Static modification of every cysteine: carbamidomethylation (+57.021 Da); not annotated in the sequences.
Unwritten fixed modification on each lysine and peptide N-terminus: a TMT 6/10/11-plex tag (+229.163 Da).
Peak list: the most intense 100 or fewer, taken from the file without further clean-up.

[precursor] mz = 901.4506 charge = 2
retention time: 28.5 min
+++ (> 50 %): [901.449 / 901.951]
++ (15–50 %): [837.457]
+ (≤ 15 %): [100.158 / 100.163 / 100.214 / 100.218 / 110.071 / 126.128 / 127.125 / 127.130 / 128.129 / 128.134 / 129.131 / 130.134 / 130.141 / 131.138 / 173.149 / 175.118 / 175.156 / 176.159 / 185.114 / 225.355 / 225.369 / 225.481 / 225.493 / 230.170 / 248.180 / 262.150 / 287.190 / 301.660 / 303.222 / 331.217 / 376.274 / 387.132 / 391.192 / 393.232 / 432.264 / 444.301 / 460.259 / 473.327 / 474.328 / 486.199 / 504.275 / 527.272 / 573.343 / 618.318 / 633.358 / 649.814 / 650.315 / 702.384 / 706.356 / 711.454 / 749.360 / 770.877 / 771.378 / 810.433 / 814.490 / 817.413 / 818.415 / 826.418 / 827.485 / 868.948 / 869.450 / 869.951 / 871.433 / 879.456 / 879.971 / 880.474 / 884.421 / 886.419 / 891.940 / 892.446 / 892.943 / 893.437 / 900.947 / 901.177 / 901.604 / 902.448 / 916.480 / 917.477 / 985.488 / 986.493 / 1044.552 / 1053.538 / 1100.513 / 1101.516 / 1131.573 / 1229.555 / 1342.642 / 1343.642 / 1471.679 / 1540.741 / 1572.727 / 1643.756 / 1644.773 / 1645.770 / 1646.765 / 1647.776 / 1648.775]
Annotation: 175.118: y1 +R, 262.150: y2 +S, 391.192: y3 +E, 504.275: y4 +I, 618.318: y5 +N, 749.360: y6 +M, 886.419: y7 +H, 985.488: y8 +V, 1100.513: y9 +D, 1229.555: y10 +E, 1342.642: y11 +L, 1471.679: y12 +E, 331.217: b1 +T, 460.259: b2 +E, 573.343: b3 +L, 702.384: b4 +E, 817.413: b5 +D, 916.480: b6 +V, 1053.538: b7 +H, 527.272: b7^2, 649.814: b9^2 +MN, 706.356: b10^2 +I, 1540.741: b11 +E, 770.877: b11^2, 303.222: a1, 432.264: a2, 892.446: precursor-H2O^2, 901.449: precursor^2, 110.071: Imm-H, 230.170: cleaved tag, 126.128: reporter ion, 127.125: reporter ion, 127.130: reporter ion, 128.129: reporter ion, 128.134: reporter ion, 129.131: reporter ion, 130.134: reporter ion, 130.141: reporter ion, 131.138: reporter ion, 650.315: b9^2 M+1, 771.378: b11^2 M+1, 818.415: b5 M+1, 892.943: precursor-H2O^2 M+1, 901.951: precursor^2 M+1, 902.448: precursor^2 M+2, 917.477: b6 M+1, 986.493: y8 M+1, 1101.516: y9 M+1, 1343.642: y11 M+1
Proposed peptide: TELEDVHMNIESR
Match confidence: firm, 99%
Share of listed intensity explained: 72%; Taxon: Oceanidesulfovibrio marinus; Measured neutral mass: 1800.887 Da; Order taken from the database: none

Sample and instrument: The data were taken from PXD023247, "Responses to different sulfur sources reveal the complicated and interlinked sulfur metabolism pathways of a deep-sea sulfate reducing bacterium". The material is from Oceanidesulfovibrio marinus. Conditions of this sample: run type: fraction series; strain: CS1; material: cells. Protease used: trypsin. Fragmentation was carried out by HCD, with Q Exactive Plus as the instrument.